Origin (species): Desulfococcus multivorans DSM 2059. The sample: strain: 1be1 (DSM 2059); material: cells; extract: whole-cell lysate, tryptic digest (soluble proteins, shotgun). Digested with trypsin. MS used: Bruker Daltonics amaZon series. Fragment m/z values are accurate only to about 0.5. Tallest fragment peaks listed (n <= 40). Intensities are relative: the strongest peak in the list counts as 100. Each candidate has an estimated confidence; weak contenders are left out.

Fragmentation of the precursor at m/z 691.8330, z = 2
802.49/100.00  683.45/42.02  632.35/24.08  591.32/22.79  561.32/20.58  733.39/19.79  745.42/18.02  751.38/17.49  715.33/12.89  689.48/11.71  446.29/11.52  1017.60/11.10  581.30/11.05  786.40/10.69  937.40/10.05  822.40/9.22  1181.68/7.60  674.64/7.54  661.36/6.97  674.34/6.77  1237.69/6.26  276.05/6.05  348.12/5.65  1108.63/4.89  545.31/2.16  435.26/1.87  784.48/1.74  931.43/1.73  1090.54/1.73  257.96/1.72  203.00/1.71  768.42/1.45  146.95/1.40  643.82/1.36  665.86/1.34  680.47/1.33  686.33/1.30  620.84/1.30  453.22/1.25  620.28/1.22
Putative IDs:
* TTYSQGLADGIEK | 99%
Modifications: none; Formula: C59H95N15O23; Precursor error: -15.2 ppm; Share of listed intensity explained: 63%; Backbone bonds with an ion: 8 of 12; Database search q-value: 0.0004; Source protein: Extracellular ligand-binding receptor (dsmv_1752, S7TZ59); Location: 174-186; Species: Desulfococcus multivorans; Measured neutral mass: 1381.651 Da; Order not fixed by the main ion series: T1-Y3, G10-I11, E12-K13
Explained peaks:
- y2, 276.05
- y4, 446.29
- y5, 561.32
- y6, 632.35
- y7, 745.42
- y8, 802.49
- y10, 1017.60
- b4, 453.22
- b5, 581.30
- b7, 751.38
- b8, 822.40
- b9, 937.40
- y8-H2O, 784.48
- b3-H2O, 348.12
- b4-H2O, 435.26
- b6-H2O, 620.28
- b7-H2O, 733.39
- b11-NH3, 1090.54